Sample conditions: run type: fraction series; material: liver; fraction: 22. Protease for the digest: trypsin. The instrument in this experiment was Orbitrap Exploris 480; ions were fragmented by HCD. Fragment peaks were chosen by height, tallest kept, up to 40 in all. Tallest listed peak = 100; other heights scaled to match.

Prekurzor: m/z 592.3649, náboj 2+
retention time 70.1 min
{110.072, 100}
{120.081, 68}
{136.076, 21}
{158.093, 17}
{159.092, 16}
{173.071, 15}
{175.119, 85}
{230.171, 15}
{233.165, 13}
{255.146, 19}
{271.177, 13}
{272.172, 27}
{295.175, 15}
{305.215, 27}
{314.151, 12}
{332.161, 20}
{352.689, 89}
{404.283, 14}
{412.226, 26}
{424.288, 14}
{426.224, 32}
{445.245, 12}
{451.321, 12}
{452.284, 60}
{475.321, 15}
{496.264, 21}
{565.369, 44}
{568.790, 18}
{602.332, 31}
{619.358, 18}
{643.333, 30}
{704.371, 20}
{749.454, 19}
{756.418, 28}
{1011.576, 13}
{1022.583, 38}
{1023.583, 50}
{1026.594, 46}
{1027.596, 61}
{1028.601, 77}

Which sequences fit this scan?
[TMTpro]-FLPSFLR
Probability correct: 0.95
Other possibilities: nothing close

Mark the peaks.
175.119: y1
619.358: y5
452.284: b1
565.369: b2
749.454: b4
158.093: y1-17
271.177: y2-17
602.332: y5-17
424.288: a1
314.151: PSF-18 internal
332.161: PSF internal
445.245: LPSF internal
120.081: F immonium
305.215: cleaved tag

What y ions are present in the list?
y1 and y5.

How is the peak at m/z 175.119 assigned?
The peak at m/z 175.119 is y1: the last residue (R), charge 1+.